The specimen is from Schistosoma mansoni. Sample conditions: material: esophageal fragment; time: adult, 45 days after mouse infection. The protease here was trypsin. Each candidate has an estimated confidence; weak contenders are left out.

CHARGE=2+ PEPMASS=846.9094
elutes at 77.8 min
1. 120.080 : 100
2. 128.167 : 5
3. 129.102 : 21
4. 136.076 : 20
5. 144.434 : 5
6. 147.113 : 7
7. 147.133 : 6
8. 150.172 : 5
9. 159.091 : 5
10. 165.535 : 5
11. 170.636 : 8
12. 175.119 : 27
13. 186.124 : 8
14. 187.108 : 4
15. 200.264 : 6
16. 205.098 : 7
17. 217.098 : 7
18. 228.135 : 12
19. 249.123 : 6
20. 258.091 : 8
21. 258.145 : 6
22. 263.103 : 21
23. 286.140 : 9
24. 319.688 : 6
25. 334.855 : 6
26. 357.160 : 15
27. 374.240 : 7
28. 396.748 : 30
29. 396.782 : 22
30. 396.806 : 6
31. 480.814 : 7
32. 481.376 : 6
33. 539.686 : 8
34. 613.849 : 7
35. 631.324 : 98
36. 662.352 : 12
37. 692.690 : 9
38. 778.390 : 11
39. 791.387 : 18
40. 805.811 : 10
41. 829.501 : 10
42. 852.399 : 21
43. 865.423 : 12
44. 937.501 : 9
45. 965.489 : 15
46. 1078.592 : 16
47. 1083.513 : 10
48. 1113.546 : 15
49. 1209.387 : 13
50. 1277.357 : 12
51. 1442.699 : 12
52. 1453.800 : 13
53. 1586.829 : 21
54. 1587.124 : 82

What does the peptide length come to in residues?
Its length is 14 residues.

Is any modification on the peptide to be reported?
Yes. Modification(s): carbamidomethylation on C11.

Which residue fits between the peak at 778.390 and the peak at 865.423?
It works out to 87.033, which fits serine (S) (residue mass 87.032).

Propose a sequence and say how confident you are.
FDLGFTFSFPC(+57.02)VQK
How sure: confident, 99%

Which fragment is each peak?
immonium F at 120.080; y5 at 631.324; y1-H2O at 129.102; b2 at 263.103; internal-PC(+57.02)V at 357.160; y9 at 1113.546; y7 at 865.423; y6 at 778.390; internal-DLG at 286.140; y3 at 374.240; y1 at 147.113; y2-NH3 at 258.145
Probably co-isolated: NILHEMNIINVMNNVESTALDR (3+, m/z 847.42): y1 at 175.119; b2 at 228.135; y6 at 662.352; y7 at 791.387; b7 at 852.399; b8 at 965.489